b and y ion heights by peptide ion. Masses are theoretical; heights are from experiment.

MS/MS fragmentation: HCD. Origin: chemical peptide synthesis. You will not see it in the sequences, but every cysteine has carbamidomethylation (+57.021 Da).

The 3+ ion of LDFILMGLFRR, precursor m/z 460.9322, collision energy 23
229.118 194 b2
324.701 15 y5++
376.187 44 b3
390.221 43 y6++
446.763 299 y7++
489.271 13 b4
503.305 229 y8++
576.839 1000 y9++
634.353 640 y10++

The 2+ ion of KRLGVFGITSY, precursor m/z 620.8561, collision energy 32
182.081 886 y1
269.113 982 y2
285.203 77 b2
370.161 234 y3
379.737 150 b7++
436.279 240 b8++
455.309 54 b4
486.803 184 b9++
530.319 187 b10++
554.377 228 b5
701.446 281 b6
758.467 754 b7
871.551 1000 b8
972.599 322 b9
1059.631 96 b10
1112.610 38 y10

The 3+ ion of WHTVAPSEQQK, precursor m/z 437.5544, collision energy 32
147.113 275 y1
275.171 147 y2
324.146 897 b2
358.682 791 y6++
403.230 141 y3
425.193 428 b3
524.262 286 b4
532.273 315 y4
595.299 516 b5
619.305 1000 y5
716.357 713 y6
787.394 32 y7

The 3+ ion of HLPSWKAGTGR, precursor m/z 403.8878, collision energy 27
175.119 65 y1
231.127 6 y5++
232.140 17 y2
251.150 595 b2
295.174 82 y6++
311.161 4 b5++
333.188 40 y3
375.208 9 b6++
388.214 60 y7++
390.210 405 y4
410.727 51 b7++
431.730 71 y8++
435.235 94 b4
461.247 1000 y5
480.257 752 y9++
536.799 124 y10++
589.342 174 y6
621.314 104 b5
749.409 14 b6
775.421 59 y7
862.453 51 y8

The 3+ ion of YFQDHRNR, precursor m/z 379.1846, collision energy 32
175.119 355 y1
223.135 30 y3++
289.162 65 y2
291.665 1000 y4++
349.178 47 y5++
413.207 226 y6++
486.742 411 y7++

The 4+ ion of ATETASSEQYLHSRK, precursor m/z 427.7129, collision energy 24
173.092 160 b2
383.200 282 y9+++
402.230 96 y6++
403.182 206 b4
412.211 356 y10+++
466.259 415 y7++
474.219 136 b5
530.780 562 y8++
574.296 1000 y9++
617.812 674 y10++
653.331 124 y11++
703.855 177 y12++